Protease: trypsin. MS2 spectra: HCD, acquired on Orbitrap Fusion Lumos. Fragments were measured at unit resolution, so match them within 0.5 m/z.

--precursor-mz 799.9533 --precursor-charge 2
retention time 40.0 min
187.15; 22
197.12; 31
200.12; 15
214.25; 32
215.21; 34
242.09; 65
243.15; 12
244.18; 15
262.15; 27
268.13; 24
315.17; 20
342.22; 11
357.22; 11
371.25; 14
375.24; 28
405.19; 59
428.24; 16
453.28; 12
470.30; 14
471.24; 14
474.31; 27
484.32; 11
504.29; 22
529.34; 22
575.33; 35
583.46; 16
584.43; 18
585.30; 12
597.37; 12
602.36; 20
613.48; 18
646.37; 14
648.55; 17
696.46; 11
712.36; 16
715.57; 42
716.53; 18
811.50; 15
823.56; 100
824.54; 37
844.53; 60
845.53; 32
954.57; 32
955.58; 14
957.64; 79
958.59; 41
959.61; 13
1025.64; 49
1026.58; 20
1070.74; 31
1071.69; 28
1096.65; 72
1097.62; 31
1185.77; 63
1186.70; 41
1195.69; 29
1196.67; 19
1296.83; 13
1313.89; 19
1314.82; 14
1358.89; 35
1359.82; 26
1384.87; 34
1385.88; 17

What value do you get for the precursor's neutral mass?
1597.892 Da, where the mass equals 2 times (m/z − 1.00728).

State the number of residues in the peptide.
Length: 14 residues.

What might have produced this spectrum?
LTAQDLLELQVIDK, high, 99%

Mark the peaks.
262.15 y2, 375.24 y3, 474.31 y4, 602.36 y5, 715.57 y6, 844.53 y7, 957.64 y8, 1070.74 y9, 1185.77 y10, 1313.89 y11, 1384.87 y12, 215.21 b2, 529.34 b5, 244.18 y2-18, 357.22 y3-18, 1296.83 y11-17, 648.55 y11-18^2, 197.12 b2-18, 187.15 a2, 584.43 y5-18 or y10-18^2, 716.53 y6 iso1, 845.53 y7 iso1, 958.59 y8 iso1, 1186.70 y10 iso1, 1314.82 y11 iso1, 1385.88 y12 iso1